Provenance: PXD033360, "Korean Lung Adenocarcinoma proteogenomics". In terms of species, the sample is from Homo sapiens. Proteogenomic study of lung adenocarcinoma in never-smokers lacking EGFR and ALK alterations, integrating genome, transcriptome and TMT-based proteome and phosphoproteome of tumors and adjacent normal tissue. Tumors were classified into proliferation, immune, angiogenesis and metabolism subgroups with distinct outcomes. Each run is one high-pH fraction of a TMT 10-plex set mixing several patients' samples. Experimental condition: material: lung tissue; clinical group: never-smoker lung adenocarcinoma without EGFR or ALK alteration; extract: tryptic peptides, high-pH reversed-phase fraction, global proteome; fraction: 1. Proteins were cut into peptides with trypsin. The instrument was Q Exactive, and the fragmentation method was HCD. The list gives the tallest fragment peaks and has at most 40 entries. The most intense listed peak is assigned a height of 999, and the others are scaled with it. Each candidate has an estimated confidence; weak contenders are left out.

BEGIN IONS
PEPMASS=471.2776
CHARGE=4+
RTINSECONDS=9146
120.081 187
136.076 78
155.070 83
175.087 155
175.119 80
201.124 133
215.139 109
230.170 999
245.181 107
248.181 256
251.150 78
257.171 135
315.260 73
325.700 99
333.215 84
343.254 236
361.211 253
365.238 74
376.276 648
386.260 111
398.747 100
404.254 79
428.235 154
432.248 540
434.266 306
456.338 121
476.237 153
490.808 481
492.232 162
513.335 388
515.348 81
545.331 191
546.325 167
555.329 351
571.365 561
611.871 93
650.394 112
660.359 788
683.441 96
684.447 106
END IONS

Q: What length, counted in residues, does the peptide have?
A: A total of 12 residues.

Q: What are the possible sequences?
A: [+229.1629]-MALDIEIATYRK[+229.1629] [99%]

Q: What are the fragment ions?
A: [(136.076, "imm(Y)"), (230.170, "whole tag"), (333.215, "a(1)"), (361.211, "b(1)"), (376.276, "y(1)"), (398.747, "y(4)(2+)"), (404.254, "a(2)"), (432.248, "b(2)"), (434.266, "y(5)(2+)"), (490.808, "y(6)(2+)"), (515.348, "y(2)-NH3"), (545.331, "b(3)"), (546.325, "y(7)-H2O(2+)"), (555.329, "y(7)(2+)"), (611.871, "y(8)(2+)"), (660.359, "b(4)")]

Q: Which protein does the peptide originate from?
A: Vimentin (VIM, P08670), residues 391 to 402; number of other genes with the same peptide: 1.

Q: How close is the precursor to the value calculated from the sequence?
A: With a calculated m/z of 471.2773, the error comes to +0.7 ppm.

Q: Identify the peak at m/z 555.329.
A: The m/z 555.329 peak is y(7)(2+), meaning the last 7 residues (EIATYRK), charge 2+.

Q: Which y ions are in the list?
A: y1, y4, y5, y6, y7 and y8.